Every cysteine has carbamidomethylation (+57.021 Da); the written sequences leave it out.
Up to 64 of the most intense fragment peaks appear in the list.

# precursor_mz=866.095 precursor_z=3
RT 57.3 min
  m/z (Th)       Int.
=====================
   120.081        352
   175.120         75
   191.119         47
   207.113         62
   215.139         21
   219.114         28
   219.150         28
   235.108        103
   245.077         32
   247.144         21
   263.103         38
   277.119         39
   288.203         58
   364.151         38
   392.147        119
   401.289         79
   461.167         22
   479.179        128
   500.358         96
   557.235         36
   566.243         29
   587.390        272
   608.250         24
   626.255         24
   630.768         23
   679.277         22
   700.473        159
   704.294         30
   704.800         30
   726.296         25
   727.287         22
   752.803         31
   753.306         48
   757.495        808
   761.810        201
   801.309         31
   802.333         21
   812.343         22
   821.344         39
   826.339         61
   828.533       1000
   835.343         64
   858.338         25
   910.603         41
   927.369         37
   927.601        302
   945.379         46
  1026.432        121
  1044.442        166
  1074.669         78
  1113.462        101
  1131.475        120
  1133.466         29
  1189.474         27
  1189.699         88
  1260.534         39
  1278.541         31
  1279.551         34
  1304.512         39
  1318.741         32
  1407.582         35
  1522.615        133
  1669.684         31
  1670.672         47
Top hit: AFDTNHDGSVSFEDFVAGLSVILR
Confidence: 99%
Competing matches: n/a
Modifications: none | Molecular formula: C116H174N30O38 | Calculated mass: 2595.2605 Da | Matched intensity: 92% | Protein match: A-type potassium channel modulatory protein KCNIP2 (KCNIP2, Q9NS61) | Position in protein: 151-174 | Taxon: Homo sapiens | Observed mass: 2595.263 Da | Order not shown by the fragments: A1-F2, D3-G8
Fragment annotation:
- y(1) +R, 175.12
- y(2) +L, 288.20
- y(3) +I, 401.29
- y(4) +V, 500.36
- y(5) +S, 587.39
- y(6) +L, 700.47
- y(7) +G, 757.50
- y(8) +A, 828.53
- y(9) +V, 927.60
- y(10) +F, 1074.67
- y(11) +D, 1189.70
- y(12) +E, 1318.74
- b(2) +AF, 219.11
- b(8), 858.34
- b(9) +S, 945.38
- b(10) +V, 1044.44
- b(11) +S, 1131.48
- b(11) 2+, 566.24
- b(12) +F, 1278.54
- b(13) +E, 1407.58
- b(13) 2+, 704.29
- b(14) +D, 1522.62
- b(14) 2+, 761.81
- b(15) +F, 1669.68
- b(15) 2+, 835.34
- b(9)-H2O, 927.37
- b(10)-H2O, 1026.43
- b(11)-H2O, 1113.46
- b(11)-H2O 2+, 557.24
- b(12)-H2O, 1260.53
- b(12)-H2O 2+, 630.77
- b(14)-H2O 2+, 752.80
- b(15)-H2O 2+, 826.34
- a(2), 191.12
- int SF-CO, 207.11
- int FV-CO, 219.15
- int SF, 235.11
- int ED, 245.08
- int FV, 247.14
- int FD, 263.10
- int FE, 277.12
- int FDT, 364.15
- int FED, 392.15
- int SFED, 479.18
- imm F, 120.08
- b(13) 2+ M+1, 704.80
- b(14)-H2O 2+ M+1, 753.31
- b(12) M+1, 1279.55

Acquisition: The sample was taken from Homo sapiens. The fragments were produced by HCD.